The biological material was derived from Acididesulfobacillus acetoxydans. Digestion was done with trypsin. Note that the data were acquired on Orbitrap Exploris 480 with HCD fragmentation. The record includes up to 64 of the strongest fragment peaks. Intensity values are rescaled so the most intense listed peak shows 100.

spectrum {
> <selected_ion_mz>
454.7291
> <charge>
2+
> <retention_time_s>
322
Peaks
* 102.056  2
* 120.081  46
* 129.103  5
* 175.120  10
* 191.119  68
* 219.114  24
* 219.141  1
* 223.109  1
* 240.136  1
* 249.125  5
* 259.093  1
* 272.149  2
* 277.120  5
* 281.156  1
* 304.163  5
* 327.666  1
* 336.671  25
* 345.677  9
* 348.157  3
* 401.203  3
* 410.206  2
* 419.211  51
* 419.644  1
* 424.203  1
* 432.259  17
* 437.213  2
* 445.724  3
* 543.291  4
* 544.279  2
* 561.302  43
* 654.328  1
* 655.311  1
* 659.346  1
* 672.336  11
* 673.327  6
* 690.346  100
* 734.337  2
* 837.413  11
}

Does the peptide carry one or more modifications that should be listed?
None to report.

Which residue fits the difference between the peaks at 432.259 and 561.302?
The difference is 129.043, which corresponds to glutamate (E), residue mass 129.043.

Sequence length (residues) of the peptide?
7 amino acid residues.

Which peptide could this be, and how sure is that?
AFEEKER
How sure: 0.99

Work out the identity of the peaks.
{"102.056": "imm. E", "120.081": "imm. F", "175.120": "y(1)", "191.119": "a(2)", "219.114": "b(2)", "249.125": "internal-FE-CO", "259.093": "internal-EE", "272.149": "y(4)-H2O++", "277.120": "internal-FE", "281.156": "y(4)++", "304.163": "y(2)", "336.671": "y(5)-H2O++", "345.677": "y(5)++", "348.157": "b(3)", "410.206": "y(6)-H2O++", "419.211": "y(6)++", "432.259": "y(3)", "445.724": "precursor-H2O++", "543.291": "y(4)-H2O", "544.279": "y(4)-NH3", "561.302": "y(4)", "672.336": "y(5)-H2O", "690.346": "y(5)", "734.337": "b(6)", "837.413": "y(6)"}

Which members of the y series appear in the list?
y1, y2, y3, y4, y5 and y6.